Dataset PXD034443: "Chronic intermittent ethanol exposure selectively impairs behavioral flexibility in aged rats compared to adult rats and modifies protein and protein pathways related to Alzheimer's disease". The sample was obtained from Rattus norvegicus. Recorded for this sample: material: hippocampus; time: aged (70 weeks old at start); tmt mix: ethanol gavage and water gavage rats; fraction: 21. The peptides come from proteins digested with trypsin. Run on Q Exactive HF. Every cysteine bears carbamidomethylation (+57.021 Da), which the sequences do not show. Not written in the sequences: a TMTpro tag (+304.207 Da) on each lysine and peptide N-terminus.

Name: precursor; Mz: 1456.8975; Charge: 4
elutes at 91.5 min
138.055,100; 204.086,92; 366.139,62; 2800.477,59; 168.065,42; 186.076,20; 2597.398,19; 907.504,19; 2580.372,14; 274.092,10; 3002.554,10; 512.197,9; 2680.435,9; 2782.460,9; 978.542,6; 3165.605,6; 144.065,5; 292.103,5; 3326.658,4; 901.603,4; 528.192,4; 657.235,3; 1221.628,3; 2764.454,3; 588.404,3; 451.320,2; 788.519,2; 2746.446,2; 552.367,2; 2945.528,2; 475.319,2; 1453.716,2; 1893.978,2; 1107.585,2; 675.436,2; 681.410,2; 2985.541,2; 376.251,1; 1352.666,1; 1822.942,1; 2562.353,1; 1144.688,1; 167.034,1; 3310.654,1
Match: AVISLLNETMNEAPEETK with an N-glycan of about 3227 Da, composition not settled
Match probability: 0.90
Observed mass: 5823.561 Da
Labelled peaks:
451.320,y1
552.367,y2
681.410,y3
907.504,y5
978.542,y6
1107.585,y7
1221.628,y8
1352.666,y9
1453.716,y10
376.251,b1
475.319,b2
588.404,b3
675.436,b4
788.519,b5
901.603,b6
1144.688,b8
138.055,HexNAc fragment oxonium
144.065,HexNAc fragment oxonium
168.065,HexNAc-2H2O oxonium
186.076,HexNAc-H2O oxonium
204.086,HexNAc oxonium
274.092,NeuAc-H2O oxonium
292.103,NeuAc oxonium
366.139,HexHexNAc oxonium
512.197,HexHexNAcFuc oxonium
528.192,Hex2HexNAc oxonium
657.235,HexHexNAcNeuAc oxonium
2597.398,Y0
2800.477,Y1
3165.605,Y3